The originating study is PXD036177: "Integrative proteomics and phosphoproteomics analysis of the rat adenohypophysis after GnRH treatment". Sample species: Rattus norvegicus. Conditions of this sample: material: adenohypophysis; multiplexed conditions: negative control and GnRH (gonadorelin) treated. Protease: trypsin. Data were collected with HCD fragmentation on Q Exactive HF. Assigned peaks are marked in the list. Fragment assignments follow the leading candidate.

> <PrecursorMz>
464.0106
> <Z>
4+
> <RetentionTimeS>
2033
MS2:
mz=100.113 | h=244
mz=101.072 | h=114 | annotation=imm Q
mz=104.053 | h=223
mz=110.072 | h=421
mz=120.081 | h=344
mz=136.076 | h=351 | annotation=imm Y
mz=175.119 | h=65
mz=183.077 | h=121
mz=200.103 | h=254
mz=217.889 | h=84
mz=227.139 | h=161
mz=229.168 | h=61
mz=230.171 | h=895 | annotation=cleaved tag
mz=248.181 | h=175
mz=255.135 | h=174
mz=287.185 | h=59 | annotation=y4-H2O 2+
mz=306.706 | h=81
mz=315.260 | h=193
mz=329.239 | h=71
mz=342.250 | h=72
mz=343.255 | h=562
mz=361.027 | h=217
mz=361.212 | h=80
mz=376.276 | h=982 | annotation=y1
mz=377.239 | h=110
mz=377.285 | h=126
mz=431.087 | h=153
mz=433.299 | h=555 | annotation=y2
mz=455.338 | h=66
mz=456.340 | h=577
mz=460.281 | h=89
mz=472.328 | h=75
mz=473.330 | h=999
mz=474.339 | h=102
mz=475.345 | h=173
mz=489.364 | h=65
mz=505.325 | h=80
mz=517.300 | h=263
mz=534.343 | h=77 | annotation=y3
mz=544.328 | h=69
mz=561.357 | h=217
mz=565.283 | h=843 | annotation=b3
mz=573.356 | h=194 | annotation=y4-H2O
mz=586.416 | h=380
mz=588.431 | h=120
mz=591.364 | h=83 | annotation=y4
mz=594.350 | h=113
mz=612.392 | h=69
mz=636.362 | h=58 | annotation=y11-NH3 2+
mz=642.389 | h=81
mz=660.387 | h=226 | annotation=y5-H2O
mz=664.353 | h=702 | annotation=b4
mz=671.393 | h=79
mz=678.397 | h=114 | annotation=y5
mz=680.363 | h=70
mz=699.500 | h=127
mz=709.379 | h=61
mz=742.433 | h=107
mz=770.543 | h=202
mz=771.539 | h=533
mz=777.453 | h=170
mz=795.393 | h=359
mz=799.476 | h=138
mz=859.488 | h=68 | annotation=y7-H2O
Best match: [TMT6plex]-GYDVIAQAQSGTGK[TMT6plex] (near certain, 99%)
Mass error: +2.0 ppm
Matched intensity: 36%
Backbone bonds with an ion: 7 of 13
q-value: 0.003